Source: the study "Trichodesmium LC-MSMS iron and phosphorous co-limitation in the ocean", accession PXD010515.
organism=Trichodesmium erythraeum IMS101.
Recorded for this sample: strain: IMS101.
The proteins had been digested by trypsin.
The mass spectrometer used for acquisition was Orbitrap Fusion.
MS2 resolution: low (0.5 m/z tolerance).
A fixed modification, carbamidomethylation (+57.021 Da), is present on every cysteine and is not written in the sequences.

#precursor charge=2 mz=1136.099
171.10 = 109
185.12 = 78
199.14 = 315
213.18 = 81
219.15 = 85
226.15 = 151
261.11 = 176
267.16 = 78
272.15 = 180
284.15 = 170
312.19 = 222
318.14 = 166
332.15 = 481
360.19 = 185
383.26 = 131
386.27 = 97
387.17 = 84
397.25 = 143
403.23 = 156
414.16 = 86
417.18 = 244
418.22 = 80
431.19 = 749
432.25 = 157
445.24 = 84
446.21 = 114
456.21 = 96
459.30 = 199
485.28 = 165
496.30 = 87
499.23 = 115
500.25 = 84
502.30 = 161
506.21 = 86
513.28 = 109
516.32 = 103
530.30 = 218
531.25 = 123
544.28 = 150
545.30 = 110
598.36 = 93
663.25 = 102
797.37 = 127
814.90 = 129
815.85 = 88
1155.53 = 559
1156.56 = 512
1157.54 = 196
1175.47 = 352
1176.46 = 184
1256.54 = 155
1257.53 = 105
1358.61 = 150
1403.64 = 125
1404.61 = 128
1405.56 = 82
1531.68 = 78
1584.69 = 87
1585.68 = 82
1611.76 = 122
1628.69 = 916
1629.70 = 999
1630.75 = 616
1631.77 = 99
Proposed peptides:
1. VVLFALPGAFTPTCSSTHLPR - 99%
PTMs: only the fixed ones; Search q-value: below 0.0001; Source protein: Glutathione-dependent peroxiredoxin (Tery_0162, Q11A18); Residues: 42-62; Residues the ladder does not order: G8-A9, P12-L19, P20-R21
Fragment matches:
m/z 272.15: y2
m/z 1155.53: y10
m/z 1256.54: y11
m/z 1403.64: y12
m/z 1531.68: y14
m/z 1628.69: y15
m/z 814.90: y15(2+)
m/z 199.14: b2
m/z 312.19: b3
m/z 459.30: b4
m/z 530.30: b5
m/z 1611.76: y15-17
m/z 513.28: b5-17
m/z 171.10: a2
m/z 284.15: a3
m/z 431.19: a4
m/z 502.30: a5
m/z 797.37: y7 or b8
m/z 1156.56: y10 iso1
m/z 1257.53: y11 iso1
m/z 1404.61: y12 iso1
m/z 1629.70: y15 iso1